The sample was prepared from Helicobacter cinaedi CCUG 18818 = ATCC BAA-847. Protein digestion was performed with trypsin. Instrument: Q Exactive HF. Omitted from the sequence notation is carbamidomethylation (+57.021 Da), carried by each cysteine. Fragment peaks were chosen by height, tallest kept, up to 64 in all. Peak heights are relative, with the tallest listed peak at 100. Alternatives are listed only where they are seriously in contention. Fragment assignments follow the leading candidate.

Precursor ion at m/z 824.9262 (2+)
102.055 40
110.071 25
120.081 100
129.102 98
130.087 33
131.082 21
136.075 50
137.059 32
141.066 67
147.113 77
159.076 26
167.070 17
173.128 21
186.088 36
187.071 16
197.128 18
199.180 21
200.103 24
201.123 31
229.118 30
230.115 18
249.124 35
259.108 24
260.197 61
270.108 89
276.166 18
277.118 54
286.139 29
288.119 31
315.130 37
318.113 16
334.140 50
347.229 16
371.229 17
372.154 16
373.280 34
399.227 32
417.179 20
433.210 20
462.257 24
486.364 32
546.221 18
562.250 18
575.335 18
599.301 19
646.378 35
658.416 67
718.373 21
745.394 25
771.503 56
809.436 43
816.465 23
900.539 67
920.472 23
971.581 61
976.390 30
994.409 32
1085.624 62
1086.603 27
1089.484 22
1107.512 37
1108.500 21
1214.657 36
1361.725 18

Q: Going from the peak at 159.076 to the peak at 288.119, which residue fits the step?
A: Gap of 129.043 observed, consistent with residue mass 129.043 for glutamate (E).

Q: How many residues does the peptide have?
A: 15 residues in total.

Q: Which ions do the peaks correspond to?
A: {"147.113": "y1+", "260.197": "y2+", "373.280": "y3+", "486.364": "y4+", "658.416": "y6+", "771.503": "y7+", "900.539": "y8+", "971.581": "y9+", "1085.624": "y10+", "1214.657": "y11+", "1361.725": "y12+", "159.076": "b2+", "288.119": "b3+", "129.102": "y1-H2O+", "130.087": "y1-NH3+", "141.066": "b2-H2O+", "270.108": "b3-H2O+", "417.179": "b4-H2O+", "546.221": "b5-H2O+", "131.082": "a2+", "186.088": "int. NA", "201.123": "int. DI-CO", "229.118": "int. DI", "249.124": "int. EF-CO", "259.108": "int. EF-H2O", "277.118": "int. EF", "286.139": "int. LGD", "315.130": "int. ENA", "102.055": "imm. E", "120.081": "imm. F"}

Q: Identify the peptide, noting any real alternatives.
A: {"GTEFENAELGDIILK": "99%"}